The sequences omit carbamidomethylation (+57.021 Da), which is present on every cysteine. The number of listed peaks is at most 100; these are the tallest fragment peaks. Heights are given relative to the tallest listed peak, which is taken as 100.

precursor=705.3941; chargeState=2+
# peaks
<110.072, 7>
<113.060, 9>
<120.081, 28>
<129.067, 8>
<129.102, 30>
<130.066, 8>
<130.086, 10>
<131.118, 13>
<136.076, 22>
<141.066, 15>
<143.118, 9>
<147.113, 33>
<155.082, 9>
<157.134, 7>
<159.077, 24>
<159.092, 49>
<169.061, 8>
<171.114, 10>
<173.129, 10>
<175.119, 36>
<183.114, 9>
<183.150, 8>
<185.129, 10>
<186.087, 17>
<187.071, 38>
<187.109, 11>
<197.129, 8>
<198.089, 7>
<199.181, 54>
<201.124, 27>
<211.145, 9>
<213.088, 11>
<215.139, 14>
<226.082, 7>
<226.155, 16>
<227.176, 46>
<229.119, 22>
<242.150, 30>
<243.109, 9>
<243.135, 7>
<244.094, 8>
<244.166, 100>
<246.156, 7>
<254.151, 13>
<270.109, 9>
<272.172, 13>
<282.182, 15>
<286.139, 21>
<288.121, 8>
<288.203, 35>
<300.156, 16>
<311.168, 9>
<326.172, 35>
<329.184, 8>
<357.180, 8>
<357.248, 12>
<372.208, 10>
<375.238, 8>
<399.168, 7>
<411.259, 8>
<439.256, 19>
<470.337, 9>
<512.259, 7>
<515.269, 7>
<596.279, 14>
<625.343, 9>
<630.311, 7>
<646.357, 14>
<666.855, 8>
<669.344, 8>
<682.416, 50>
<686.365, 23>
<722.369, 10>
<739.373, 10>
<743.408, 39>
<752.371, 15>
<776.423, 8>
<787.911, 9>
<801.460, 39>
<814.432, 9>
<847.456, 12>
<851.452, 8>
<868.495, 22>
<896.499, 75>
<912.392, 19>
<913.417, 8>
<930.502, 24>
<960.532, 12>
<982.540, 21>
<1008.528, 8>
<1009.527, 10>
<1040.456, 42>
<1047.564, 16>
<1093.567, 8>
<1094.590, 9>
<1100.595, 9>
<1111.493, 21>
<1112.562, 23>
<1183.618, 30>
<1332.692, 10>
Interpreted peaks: 175.119 y1, 288.203 y2, 686.365 y5, 896.499 y7, 1112.562 y9, 1183.618 y10, 227.176 b2, 669.344 y5-NH3, 1008.528 y8-NH3, 199.181 a2, 270.109 int(ASE-H2O), 288.121 int(ASE), 399.168 int(PWD), 159.092 immonium W, 1009.527 y8-NH3 M+1
Candidate: LLASEPLPWDLR
Probability: 0.99
Mods: none
Theoretical neutral mass: 1408.7715 Da
Precursor error: +1.6 ppm
Intensity explained: 24%
Bonds covered: 6 of 11
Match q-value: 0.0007
Neutral mass: 1408.774 Da
Order taken from the database: S4-E5, P6-L7, P8-D10

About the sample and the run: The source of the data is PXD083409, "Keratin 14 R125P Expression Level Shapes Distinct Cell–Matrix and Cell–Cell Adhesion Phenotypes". Source species: Homo sapiens. The sample: material: integrin adhesion complexes from keratinocytes; time: 72 h culture; extract: DTBP-crosslinked integrin adhesion complex isolation, in-gel trypsin digestion. The proteins underwent trypsin digestion. Data were collected on Q Exactive HF.